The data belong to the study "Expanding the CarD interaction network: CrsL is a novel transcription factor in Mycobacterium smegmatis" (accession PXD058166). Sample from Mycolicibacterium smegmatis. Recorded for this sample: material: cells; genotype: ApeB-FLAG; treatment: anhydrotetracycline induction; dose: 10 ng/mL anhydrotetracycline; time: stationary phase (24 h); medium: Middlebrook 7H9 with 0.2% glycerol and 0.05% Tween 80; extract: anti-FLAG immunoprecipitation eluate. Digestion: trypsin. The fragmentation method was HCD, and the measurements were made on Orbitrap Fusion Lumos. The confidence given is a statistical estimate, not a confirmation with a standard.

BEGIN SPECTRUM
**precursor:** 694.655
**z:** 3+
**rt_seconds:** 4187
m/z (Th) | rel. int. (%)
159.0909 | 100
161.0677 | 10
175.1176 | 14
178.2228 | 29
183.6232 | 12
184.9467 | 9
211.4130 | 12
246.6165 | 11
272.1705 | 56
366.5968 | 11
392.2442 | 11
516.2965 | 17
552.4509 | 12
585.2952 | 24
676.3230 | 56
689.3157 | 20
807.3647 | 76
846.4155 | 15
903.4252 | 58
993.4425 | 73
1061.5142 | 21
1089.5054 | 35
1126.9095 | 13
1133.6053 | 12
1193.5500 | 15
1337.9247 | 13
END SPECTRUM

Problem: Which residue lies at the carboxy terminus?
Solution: R (arginine).

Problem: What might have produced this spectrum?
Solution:
* RVDVDFNGWWMC(cam)MIPR (confidence 99%)

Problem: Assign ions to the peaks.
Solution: 159.0909: imm(W), 175.1176: y1, 272.1705: y2, 516.2965: y4, 585.2952: b5, 676.3230: y5, 807.3647: y6, 846.4155: b7, 903.4252: b8, 993.4425: y7, 1061.5142: a9, 1089.5054: b9

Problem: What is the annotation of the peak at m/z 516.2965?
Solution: m/z 516.2965 represents y4, namely the last 4 residues (MIPR), charge 1+.

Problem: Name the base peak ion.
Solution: Ion: imm(W). m/z: 159.0909. Corresponds to the immonium ion of tryptophan.

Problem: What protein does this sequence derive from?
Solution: Galactofuranosyltransferase GlfT2 (glfT2, A0R628), residues 351 to 366.